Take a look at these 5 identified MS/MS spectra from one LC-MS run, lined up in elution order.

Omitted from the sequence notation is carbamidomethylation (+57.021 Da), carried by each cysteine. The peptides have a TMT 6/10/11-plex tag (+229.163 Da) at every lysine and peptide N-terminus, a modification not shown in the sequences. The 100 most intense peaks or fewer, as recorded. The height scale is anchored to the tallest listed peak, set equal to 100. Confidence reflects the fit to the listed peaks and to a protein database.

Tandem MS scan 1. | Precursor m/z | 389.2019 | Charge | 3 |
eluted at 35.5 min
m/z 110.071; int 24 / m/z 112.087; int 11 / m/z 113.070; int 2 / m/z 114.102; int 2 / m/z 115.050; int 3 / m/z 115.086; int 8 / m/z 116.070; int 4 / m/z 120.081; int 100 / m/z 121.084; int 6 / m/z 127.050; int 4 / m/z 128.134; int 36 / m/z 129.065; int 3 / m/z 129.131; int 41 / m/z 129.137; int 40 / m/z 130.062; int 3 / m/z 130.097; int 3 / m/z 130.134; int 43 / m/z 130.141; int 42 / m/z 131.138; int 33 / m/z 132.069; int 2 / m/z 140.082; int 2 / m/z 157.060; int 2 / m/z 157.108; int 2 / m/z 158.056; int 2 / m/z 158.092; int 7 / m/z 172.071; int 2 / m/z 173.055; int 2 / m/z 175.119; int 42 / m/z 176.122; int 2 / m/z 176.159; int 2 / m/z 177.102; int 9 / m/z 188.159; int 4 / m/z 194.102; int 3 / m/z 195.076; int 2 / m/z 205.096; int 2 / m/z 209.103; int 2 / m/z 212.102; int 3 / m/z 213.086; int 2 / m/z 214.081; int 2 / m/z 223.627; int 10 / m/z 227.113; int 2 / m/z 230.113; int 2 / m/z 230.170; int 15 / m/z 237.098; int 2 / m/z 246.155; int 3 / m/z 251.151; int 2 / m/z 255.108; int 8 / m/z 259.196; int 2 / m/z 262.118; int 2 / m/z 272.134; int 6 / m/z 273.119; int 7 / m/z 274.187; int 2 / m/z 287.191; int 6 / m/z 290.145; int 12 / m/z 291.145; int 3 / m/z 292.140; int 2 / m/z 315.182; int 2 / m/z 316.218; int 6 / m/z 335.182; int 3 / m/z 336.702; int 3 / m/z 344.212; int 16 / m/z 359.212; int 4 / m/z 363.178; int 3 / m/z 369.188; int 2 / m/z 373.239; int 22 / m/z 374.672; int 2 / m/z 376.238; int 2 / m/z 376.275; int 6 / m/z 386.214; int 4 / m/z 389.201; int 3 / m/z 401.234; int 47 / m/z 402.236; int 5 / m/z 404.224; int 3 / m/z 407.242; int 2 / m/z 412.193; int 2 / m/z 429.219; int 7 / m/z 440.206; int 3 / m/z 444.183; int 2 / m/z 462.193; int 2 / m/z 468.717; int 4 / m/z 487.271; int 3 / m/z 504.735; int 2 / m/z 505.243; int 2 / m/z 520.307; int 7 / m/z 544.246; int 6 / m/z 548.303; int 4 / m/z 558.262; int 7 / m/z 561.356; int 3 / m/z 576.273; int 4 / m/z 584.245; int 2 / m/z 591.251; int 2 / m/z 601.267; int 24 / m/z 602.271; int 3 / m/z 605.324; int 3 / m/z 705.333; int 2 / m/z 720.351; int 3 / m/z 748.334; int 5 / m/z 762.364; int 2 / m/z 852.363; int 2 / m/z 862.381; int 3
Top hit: GGGFGDRDR [99%]
Labelled peaks:
* 112.087 = immonium R-NH3
* 115.050 = internal GG
* 120.081 = immonium F
* 121.084 = immonium F isotope
* 128.134 = reporter ion
* 129.131 = reporter ion
* 129.137 = reporter ion
* 130.134 = reporter ion
* 130.141 = reporter ion
* 131.138 = reporter ion
* 157.108 = y1-H2O
* 158.092 = y1-NH3
* 173.055 = internal GD
* 175.119 = y1
* 176.122 = y1 isotope
* 177.102 = internal GF-CO
* 205.096 = internal GF
* 223.627 = y3 2+
* 230.170 = tag ion
* 259.196 = a1
* 262.118 = internal GGF
* 272.134 = y2-H2O
* 273.119 = y2-NH3
* 287.191 = b1
* 290.145 = y2
* 316.218 = a2
* 344.212 = b2
* 373.239 = a3
* 374.672 = y6-NH3 2+
* 389.201 = precursor 3+
* 401.234 = b3
* 402.236 = b3 isotope
* 429.219 = y3-NH3
* 440.206 = y8 2+
* 444.183 = internal GDRD
* 520.307 = a4
* 544.246 = y4-NH3
* 548.303 = b4
* 601.267 = y5-NH3
* 602.271 = y5-NH3 isotope
* 605.324 = b5
* 720.351 = b6
* 748.334 = y6-NH3
* 862.381 = y8-NH3

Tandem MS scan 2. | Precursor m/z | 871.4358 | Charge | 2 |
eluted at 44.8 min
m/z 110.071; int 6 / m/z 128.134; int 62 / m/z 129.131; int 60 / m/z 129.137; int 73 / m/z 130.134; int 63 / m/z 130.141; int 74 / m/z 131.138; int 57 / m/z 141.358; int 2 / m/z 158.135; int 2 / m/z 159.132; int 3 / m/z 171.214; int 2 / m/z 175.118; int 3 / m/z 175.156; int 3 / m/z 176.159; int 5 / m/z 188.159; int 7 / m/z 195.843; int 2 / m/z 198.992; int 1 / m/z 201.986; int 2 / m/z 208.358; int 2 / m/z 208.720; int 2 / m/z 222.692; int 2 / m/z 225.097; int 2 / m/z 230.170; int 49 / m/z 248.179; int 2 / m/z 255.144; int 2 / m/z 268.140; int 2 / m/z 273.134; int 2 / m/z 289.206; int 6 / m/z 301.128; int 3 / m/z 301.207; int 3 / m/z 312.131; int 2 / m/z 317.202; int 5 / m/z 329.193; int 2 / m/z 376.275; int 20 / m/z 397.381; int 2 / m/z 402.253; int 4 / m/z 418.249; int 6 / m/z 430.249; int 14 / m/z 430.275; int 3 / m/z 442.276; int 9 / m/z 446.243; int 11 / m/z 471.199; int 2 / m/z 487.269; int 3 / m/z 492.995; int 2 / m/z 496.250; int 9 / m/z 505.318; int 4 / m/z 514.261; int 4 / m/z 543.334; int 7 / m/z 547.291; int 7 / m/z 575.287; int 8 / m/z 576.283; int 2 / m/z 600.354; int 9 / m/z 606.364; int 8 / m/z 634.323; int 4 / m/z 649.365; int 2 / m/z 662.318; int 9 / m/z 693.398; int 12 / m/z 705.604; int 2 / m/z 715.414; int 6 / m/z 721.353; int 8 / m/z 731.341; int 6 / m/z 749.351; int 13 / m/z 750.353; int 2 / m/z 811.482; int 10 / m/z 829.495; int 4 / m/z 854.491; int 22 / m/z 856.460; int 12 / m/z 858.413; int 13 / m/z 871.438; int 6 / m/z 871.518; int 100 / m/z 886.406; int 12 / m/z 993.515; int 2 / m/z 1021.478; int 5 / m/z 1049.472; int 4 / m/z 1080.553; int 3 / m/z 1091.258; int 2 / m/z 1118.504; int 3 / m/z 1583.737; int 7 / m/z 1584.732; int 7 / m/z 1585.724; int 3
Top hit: SEESSHYSTEK [99%]
Labelled peaks:
* 110.071 = immonium H
* 128.134 = reporter ion
* 129.131 = reporter ion
* 129.137 = reporter ion
* 130.134 = reporter ion
* 130.141 = reporter ion
* 131.138 = reporter ion
* 230.170 = tag ion
* 289.206 = a1
* 312.131 = internal SSH
* 317.202 = b1
* 376.275 = y1
* 418.249 = a2
* 446.243 = b2
* 505.318 = y2
* 547.291 = a3
* 575.287 = b3
* 606.364 = y3
* 634.323 = a4
* 662.318 = b4
* 693.398 = y4
* 721.353 = a5
* 731.341 = b5-H2O
* 749.351 = b5
* 750.353 = b5 isotope
* 856.460 = y5
* 858.413 = a6
* 871.438 = precursor 2+
* 886.406 = b6
* 993.515 = y6
* 1021.478 = a7
* 1049.472 = b7
* 1080.553 = y7
* 1118.504 = b8-H2O

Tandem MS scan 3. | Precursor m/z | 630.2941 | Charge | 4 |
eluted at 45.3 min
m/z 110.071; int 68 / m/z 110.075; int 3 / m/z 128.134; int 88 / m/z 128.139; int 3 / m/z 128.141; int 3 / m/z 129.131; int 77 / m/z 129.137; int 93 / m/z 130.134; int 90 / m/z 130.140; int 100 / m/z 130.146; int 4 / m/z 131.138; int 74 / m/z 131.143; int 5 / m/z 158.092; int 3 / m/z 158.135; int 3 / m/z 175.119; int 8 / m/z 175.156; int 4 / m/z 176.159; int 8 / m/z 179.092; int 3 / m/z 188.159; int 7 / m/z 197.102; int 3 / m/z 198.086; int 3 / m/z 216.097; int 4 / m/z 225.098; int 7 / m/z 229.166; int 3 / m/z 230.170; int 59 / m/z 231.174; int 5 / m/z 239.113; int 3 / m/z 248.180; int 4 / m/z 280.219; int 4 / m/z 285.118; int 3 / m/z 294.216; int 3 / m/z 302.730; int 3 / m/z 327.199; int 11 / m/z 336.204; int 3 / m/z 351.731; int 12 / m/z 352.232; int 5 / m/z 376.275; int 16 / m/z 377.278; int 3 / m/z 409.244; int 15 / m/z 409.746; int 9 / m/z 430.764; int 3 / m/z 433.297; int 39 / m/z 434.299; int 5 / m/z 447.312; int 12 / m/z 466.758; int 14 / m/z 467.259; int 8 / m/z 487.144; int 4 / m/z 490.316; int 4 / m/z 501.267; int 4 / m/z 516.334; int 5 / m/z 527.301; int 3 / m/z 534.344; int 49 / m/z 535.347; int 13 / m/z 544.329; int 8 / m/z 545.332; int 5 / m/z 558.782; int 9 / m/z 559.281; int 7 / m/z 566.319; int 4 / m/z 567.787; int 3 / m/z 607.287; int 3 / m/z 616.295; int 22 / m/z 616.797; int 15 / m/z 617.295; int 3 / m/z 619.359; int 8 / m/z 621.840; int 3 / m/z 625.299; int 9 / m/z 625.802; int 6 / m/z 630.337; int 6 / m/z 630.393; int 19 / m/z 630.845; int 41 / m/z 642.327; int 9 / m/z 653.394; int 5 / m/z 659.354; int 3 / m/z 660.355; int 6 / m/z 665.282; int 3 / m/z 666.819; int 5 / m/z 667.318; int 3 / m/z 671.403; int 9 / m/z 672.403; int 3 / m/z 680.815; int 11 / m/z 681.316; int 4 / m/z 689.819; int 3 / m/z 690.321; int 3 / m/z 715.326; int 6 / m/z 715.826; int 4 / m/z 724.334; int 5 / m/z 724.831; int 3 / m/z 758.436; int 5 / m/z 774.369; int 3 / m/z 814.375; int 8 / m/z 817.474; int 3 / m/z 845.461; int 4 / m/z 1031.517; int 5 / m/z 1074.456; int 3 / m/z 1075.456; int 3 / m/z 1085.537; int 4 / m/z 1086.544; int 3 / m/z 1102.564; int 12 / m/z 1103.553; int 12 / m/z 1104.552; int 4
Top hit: KDDDS(+79.97)DDESQSSHTGK [99%]
Labelled peaks:
* 110.071 = immonium H
* 128.134 = reporter ion
* 128.139 = reporter ion
* 128.141 = reporter ion
* 129.131 = reporter ion
* 129.137 = reporter ion
* 130.134 = reporter ion
* 130.140 = reporter ion
* 130.146 = reporter ion
* 131.138 = reporter ion
* 131.143 = reporter ion
* 197.102 = internal SH-CO
* 198.086 = internal SQ-H2O
* 216.097 = internal SQ
* 225.098 = internal SH
* 230.170 = tag ion
* 231.174 = tag ion isotope
* 239.113 = internal HT
* 294.216 = b1 2+
* 327.199 = y4-H2O 2+
* 336.204 = y4 2+
* 351.731 = b2 2+
* 352.232 = b2 2+ isotope
* 376.275 = y1
* 377.278 = y1 isotope
* 409.244 = b3 2+
* 409.746 = b3 2+ isotope
* 433.297 = y2
* 434.299 = y2 isotope
* 466.758 = b4 2+
* 467.259 = b4 2+ isotope
* 501.267 = b5-H3PO4 2+
* 516.334 = y3-H2O
* 534.344 = y3
* 535.347 = y3 isotope
* 558.782 = b6-H3PO4 2+
* 559.281 = b6-H3PO4 2+ isotope
* 616.295 = b7-H3PO4 2+
* 616.797 = b7-H3PO4 2+ isotope
* 617.295 = b7-H3PO4 2+ 2nd isotope
* 653.394 = y4-H2O
* 665.282 = b7 2+
* 671.403 = y4
* 672.403 = y4 isotope
* 680.815 = b8-H3PO4 2+
* 681.316 = b8-H3PO4 2+ isotope
* 724.334 = b9-H3PO4 2+
* 724.831 = b9-H3PO4 2+ isotope
* 758.436 = y5
* 817.474 = b3
* 845.461 = y6

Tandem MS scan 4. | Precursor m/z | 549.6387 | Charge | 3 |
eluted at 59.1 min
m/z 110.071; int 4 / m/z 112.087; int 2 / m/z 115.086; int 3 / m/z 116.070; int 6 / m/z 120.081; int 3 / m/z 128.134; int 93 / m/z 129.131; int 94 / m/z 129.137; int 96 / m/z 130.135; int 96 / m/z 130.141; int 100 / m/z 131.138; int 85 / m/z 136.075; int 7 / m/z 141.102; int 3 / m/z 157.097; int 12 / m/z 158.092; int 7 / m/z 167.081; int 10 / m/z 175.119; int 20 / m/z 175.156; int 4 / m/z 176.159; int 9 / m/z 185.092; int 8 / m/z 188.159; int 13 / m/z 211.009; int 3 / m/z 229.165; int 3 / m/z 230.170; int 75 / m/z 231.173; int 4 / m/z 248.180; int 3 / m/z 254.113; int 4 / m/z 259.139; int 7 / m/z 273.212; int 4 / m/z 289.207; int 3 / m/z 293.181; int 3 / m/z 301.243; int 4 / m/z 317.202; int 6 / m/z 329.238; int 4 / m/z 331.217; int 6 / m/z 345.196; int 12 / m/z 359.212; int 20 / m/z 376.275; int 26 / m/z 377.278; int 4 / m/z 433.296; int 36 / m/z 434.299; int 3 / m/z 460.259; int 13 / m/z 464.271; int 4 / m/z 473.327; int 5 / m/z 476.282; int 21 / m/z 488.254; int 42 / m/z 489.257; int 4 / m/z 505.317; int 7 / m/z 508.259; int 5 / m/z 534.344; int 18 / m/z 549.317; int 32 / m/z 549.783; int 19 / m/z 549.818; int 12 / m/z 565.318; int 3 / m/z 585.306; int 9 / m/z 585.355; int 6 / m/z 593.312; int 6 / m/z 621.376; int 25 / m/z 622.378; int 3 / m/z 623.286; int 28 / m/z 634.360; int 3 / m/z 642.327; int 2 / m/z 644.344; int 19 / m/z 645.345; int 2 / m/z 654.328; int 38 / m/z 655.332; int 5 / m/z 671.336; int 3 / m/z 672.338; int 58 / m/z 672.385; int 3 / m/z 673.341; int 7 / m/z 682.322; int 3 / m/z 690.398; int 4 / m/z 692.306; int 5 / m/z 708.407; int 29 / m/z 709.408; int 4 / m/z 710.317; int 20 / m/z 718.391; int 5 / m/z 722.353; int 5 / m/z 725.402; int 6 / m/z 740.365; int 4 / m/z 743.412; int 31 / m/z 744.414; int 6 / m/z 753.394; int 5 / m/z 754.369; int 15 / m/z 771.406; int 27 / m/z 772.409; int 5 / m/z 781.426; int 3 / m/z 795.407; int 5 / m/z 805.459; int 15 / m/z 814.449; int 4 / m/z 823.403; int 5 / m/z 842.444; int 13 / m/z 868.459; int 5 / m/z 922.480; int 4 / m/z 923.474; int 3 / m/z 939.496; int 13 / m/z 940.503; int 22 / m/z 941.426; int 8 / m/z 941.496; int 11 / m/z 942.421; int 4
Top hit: EEPSVAPSSTGK [99%]
Labelled peaks:
* 128.134 = reporter ion
* 129.131 = reporter ion
* 129.137 = reporter ion
* 130.135 = reporter ion
* 130.141 = reporter ion
* 131.138 = reporter ion
* 157.097 = internal PS-CO
* 167.081 = internal PS-H2O
* 185.092 = internal PS
* 230.170 = tag ion
* 231.173 = tag ion isotope
* 331.217 = a1
* 359.212 = b1
* 376.275 = y1
* 377.278 = y1 isotope
* 433.296 = y2
* 434.299 = y2 isotope
* 460.259 = a2
* 488.254 = b2
* 489.257 = b2 isotope
* 534.344 = y3
* 585.306 = b3
* 621.376 = y4
* 622.378 = y4 isotope
* 644.344 = a4
* 645.345 = a4 isotope
* 654.328 = b4-H2O
* 655.332 = b4-H2O isotope
* 672.338 = b4
* 673.341 = b4 isotope
* 690.398 = y5-H2O
* 708.407 = y5
* 709.408 = y5 isotope
* 743.412 = a5
* 744.414 = a5 isotope
* 753.394 = b5-H2O
* 771.406 = b5
* 772.409 = b5 isotope
* 805.459 = y6
* 814.449 = a6
* 842.444 = b6
* 939.496 = b7

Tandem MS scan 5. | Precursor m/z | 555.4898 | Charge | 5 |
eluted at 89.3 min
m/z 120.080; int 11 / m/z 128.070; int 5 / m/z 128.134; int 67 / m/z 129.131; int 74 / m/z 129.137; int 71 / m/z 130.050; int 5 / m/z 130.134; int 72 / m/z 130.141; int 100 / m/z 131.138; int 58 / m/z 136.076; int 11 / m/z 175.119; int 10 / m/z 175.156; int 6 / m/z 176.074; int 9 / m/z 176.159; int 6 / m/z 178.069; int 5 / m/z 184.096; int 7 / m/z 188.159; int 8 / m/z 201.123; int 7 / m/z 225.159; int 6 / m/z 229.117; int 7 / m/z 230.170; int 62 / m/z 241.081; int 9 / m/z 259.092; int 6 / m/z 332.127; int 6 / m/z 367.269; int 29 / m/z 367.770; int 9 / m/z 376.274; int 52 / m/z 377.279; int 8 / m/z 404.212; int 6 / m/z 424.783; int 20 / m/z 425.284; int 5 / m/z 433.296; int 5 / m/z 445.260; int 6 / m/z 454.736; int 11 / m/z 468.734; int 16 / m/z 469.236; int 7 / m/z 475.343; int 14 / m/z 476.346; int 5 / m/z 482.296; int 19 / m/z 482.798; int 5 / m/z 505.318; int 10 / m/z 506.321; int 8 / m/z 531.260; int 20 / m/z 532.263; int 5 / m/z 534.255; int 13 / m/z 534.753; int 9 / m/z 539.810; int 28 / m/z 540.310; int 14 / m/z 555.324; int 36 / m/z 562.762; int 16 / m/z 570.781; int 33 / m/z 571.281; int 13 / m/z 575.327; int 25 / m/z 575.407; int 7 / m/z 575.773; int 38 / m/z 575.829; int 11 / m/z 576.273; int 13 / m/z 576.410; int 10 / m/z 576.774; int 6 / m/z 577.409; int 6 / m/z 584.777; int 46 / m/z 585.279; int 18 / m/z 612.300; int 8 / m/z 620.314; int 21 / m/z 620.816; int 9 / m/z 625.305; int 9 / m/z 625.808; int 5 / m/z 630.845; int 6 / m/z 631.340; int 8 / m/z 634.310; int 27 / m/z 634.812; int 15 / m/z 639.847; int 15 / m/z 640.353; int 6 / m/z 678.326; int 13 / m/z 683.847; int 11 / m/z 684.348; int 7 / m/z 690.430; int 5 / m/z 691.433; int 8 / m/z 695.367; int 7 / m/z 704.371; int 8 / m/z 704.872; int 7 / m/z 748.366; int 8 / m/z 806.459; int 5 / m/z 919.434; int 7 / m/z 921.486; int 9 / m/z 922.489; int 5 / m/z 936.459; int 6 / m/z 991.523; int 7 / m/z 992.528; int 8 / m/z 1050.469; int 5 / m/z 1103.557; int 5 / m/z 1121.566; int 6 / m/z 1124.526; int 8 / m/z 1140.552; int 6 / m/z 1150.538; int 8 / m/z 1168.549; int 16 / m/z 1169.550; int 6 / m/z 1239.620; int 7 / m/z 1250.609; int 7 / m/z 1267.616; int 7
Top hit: YREEEMTVVEEADDDKK [99%]
Labelled peaks:
* 128.134 = reporter ion
* 129.131 = reporter ion
* 129.137 = reporter ion
* 130.134 = reporter ion
* 130.141 = reporter ion
* 131.138 = reporter ion
* 136.076 = immonium Y
* 201.123 = internal TV
* 229.117 = internal VE
* 230.170 = tag ion
* 241.081 = internal EE-H2O
* 259.092 = internal EE
* 367.269 = y2 2+
* 367.770 = y2 2+ isotope
* 376.274 = y1
* 377.279 = y1 isotope
* 404.212 = b4 2+
* 424.783 = y3 2+
* 425.284 = y3 2+ isotope
* 468.734 = b5 2+
* 469.236 = b5 2+ isotope
* 482.296 = y4 2+
* 482.798 = y4 2+ isotope
* 534.255 = b6 2+
* 534.753 = b6 2+ isotope
* 539.810 = y5 2+
* 540.310 = y5 2+ isotope
* 575.327 = y6 2+
* 575.773 = b7-H2O 2+
* 575.829 = y6 2+ isotope
* 576.273 = b7-H2O 2+ isotope
* 576.774 = b7-H2O 2+ 2nd isotope
* 584.777 = b7 2+
* 585.279 = b7 2+ isotope
* 625.305 = b8-H2O 2+
* 625.808 = b8-H2O 2+ isotope
* 630.845 = y7-H2O 2+
* 631.340 = y7-NH3 2+
* 634.310 = b8 2+
* 634.812 = b8 2+ isotope
* 639.847 = y7 2+
* 640.353 = y7 2+ isotope
* 683.847 = b9 2+
* 684.348 = b9 2+ isotope
* 695.367 = y8-H2O 2+
* 704.371 = y8 2+
* 704.872 = y8 2+ isotope
* 748.366 = b10 2+
* 919.434 = b5-NH3
* 936.459 = b5
* 1050.469 = b6-NH3
* 1140.552 = a7
* 1150.538 = b7-H2O
* 1168.549 = b7
* 1169.550 = b7 isotope
* 1239.620 = a8
* 1267.616 = b8

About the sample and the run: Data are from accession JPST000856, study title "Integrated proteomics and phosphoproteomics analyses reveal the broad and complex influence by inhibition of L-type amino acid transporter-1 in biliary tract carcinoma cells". The sample comes from Homo sapiens. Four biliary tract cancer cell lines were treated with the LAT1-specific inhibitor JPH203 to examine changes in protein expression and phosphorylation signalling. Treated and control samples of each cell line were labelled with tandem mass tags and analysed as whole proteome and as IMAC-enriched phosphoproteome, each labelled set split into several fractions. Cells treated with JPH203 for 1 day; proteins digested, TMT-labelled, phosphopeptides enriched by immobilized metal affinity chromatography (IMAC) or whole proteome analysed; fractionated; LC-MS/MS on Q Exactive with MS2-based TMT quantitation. Sample conditions: strain: KKU-213; material: biliary tract cancer cells; extract: whole proteome. Proteins were cut into peptides with trypsin. Analysis was carried out on Q Exactive.